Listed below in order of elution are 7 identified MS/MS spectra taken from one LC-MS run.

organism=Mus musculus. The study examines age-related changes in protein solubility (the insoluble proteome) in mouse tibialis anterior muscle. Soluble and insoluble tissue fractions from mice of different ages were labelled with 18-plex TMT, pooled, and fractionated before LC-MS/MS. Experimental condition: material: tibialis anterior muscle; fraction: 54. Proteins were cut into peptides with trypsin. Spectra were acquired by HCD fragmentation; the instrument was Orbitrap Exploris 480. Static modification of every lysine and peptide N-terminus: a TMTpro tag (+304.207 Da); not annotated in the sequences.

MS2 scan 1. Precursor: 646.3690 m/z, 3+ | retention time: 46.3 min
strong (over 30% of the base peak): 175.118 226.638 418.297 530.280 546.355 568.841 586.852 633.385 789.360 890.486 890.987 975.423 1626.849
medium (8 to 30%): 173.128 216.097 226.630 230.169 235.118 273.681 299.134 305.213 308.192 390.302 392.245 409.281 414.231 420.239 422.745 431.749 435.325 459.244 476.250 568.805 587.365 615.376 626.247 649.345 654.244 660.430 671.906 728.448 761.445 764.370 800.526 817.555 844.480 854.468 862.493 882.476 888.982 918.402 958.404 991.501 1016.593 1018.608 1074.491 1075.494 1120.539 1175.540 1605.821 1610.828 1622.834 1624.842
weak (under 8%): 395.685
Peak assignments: 175.118: y1; 817.555: y4; 409.281: y4^2+; 587.365: y7^2+; 392.245: b1; 649.345: b3; 764.370: b4; 991.501: b6; 1120.539: b7; 800.526: y4-17; 305.213: whole tag
Putative peptide: SQEDLNEPIKR, probability 0.90
Organism: Mus musculus | Precursor neutral mass: 1936.085 Da | Stretches of unproven order: Q2-E3, L5-N6, P8-K10

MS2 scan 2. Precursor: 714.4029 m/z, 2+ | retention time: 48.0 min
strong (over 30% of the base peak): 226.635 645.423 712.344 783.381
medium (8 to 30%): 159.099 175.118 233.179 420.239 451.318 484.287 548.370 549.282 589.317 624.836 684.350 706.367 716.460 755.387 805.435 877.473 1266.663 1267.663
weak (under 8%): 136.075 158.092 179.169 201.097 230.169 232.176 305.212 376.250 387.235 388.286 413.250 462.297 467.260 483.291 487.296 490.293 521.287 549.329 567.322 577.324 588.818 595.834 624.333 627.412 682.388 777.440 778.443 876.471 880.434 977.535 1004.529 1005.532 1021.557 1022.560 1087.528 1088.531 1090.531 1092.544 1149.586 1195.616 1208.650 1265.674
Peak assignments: 451.318: y1; 548.370: y2; 645.423: y3; 716.460: y4; 420.239: b1; 549.282: b2; 712.344: b3; 783.381: b4; 880.434: b5; 627.412: y3-18; 521.287: a2; 684.350: a3; 755.387: a4; 136.075: Imm-Y; 305.212: whole tag
Putative peptide: DEYAPPK, probability 0.99
Organism: Mus musculus | Precursor neutral mass: 1426.791 Da | Stretches of unproven order: none

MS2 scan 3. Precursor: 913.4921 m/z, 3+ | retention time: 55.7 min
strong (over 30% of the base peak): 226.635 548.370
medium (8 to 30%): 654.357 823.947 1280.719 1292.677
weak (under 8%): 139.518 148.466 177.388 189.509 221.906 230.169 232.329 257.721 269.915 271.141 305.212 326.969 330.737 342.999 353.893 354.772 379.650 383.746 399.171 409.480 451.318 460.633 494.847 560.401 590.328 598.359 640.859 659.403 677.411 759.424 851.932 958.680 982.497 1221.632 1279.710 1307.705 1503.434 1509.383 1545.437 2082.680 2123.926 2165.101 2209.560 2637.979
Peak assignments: 451.318: y1; 548.370: y2; 677.411: y3; 1221.632: y9; 590.328: b8^2+; 1307.705: b9; 654.357: b9^2+; 759.424: b11^2+; 823.947: b12^2+; 659.403: y3-18; 598.359: b3-17; 1279.710: a9; 305.212: whole tag; 1280.719: a9 iso1
Putative peptide: GPRPPNQQQPIEGSDGVEPK, probability 0.90
Organism: Mus musculus | Precursor neutral mass: 2737.454 Da | Stretches of unproven order: G1-Q8, P10-I11, G13-V17

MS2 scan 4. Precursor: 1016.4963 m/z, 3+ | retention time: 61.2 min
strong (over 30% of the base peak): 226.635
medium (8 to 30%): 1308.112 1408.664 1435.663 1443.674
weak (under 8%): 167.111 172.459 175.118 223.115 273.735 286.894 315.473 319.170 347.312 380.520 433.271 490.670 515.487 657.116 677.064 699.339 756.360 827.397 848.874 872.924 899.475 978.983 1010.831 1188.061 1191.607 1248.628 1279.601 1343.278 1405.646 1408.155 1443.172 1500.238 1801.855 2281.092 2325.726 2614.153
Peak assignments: 175.118: y1; 319.170: y3; 699.339: y7; 756.360: y8; 827.397: y9; 1191.607: y13; 1248.628: y14; 978.983: y21^2+; 1279.601: y28^2+; 1308.112: y29^2+; 433.271: b1; 1010.831: prec-17^3+
Putative peptide: QGPSGSSGERGPPGPM(+15.99)GPPGLAGPPGESGR, probability 0.85; else anything else, probability 0.15
Organism: Mus musculus | Precursor neutral mass: 3046.467 Da | Stretches of unproven order: P3-E9, R10-M16, P18-L21, P24-E27, S28-G29

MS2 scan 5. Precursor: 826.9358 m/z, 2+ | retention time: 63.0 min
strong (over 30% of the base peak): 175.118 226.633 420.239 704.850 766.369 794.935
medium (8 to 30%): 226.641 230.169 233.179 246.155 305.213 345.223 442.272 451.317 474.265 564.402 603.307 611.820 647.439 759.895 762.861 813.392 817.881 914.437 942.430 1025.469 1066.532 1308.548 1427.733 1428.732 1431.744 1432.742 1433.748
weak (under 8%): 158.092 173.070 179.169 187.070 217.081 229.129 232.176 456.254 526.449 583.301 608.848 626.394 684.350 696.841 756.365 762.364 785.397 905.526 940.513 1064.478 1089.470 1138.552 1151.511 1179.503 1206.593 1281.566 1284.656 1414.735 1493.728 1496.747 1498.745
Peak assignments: 451.317: y1; 564.402: y2; 420.239: b1; 583.301: b2; 684.350: b3; 813.392: b4; 942.430: b5; 1089.470: b6; 647.439: y3-64; 905.526: y5-64; 1025.469: b6-64; 1138.552: b7-64; 785.397: a4; 914.437: a5; 794.935: prec-64^2+; 305.213: whole tag
Putative peptide: DYTEEM(+15.99)LK, probability 0.90
Organism: Mus musculus | Precursor neutral mass: 1651.857 Da | Stretches of unproven order: none

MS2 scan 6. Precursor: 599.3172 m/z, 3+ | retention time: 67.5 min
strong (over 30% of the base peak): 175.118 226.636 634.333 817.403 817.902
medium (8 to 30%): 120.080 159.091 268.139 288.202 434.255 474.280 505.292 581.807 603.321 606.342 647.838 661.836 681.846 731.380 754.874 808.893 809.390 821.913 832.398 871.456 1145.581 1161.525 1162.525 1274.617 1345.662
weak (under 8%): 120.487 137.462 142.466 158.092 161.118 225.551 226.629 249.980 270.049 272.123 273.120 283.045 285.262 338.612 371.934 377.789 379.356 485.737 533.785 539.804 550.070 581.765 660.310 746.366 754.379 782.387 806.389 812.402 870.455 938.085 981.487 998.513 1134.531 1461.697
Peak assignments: 175.118: y1; 288.202: y2; 474.280: y3; 603.321: y4; 731.380: y5; 581.807: y8^2+; 681.846: y10^2+; 434.255: b1; 505.292: b2; 634.333: b3; 661.836: b8^2+; 754.874: b9^2+; 158.092: y1-17; 870.455: y6-17; 998.513: y7-17; 1145.581: y8-17; 1274.617: y9-17; 1345.662: y10-17; 746.366: b9-17^2+; 606.342: a3; 120.080: Imm-F; 159.091: Imm-W; 871.456: y6-17 iso1
Putative peptide: EAEFQRQEWIR, probability 0.99
Organism: Mus musculus | Precursor neutral mass: 1794.930 Da | Stretches of unproven order: F4-R6

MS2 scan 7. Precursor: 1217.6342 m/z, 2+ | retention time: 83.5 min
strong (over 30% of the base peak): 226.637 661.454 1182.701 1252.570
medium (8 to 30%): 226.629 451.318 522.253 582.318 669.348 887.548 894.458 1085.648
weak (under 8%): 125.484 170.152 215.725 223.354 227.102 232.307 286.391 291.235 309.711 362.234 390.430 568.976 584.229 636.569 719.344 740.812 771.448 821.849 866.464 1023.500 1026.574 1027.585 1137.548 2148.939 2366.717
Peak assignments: 451.318: y1; 661.454: y3; 887.548: y5; 1085.648: y7; 1182.701: y8; 362.234: b1; 582.318: b3; 669.348: b4; 894.458: b6; 1023.500: b7; 1137.548: b9; 1252.570: b10; 866.464: a6; 227.102: int(PE); 522.253: int(PPTPE); 584.229: int(PQEGGD)
Putative peptide: GGYSPQEGGDPPTPEPLK, probability 0.99
Organism: Mus musculus | Precursor neutral mass: 2433.254 Da | Stretches of unproven order: G2-Y3, P5-Q6, P12-T13, P14-E15, P16-L17